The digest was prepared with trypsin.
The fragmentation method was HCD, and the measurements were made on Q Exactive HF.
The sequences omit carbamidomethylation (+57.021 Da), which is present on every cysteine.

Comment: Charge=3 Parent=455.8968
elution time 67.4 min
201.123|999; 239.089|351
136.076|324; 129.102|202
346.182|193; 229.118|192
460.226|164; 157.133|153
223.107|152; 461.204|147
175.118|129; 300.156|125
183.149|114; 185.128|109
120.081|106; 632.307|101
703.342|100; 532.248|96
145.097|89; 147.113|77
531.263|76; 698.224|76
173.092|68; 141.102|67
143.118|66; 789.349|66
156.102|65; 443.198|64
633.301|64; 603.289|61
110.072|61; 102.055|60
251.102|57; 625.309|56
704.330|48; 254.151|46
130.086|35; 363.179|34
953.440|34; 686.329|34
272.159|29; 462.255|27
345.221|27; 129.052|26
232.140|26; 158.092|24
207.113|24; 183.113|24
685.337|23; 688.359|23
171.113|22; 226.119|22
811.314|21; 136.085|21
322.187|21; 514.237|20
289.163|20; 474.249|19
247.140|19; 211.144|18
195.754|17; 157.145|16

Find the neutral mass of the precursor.
1364.669 Da [(m/z − 1.00728) × 3].

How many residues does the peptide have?
The peptide has 14 residues.

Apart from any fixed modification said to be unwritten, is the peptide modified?
Nope.

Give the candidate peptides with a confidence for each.
1. DIALSYATANGGGR 0.99

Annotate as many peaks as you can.
136.076 immonium Y | 145.097 internal AT-CO | 157.133 internal IA-CO | 158.092 y1-NH3+ | 173.092 internal AT | 175.118 y1+ | 185.128 internal IA | 201.123 a2+ | 223.107 internal SY-CO | 229.118 b2+ | 232.140 y2+ | 251.102 internal SY | 272.159 a3+ | 289.163 y3+ | 300.156 b3+ | 346.182 y4+ | 443.198 y5-NH3+ | 460.226 y5+ | 514.237 y6-NH3+ | 531.263 y6+ | 632.307 y7+ | 685.337 y8-H2O+ | 686.329 y8-NH3+ | 703.342 y8+ | 953.440 y10+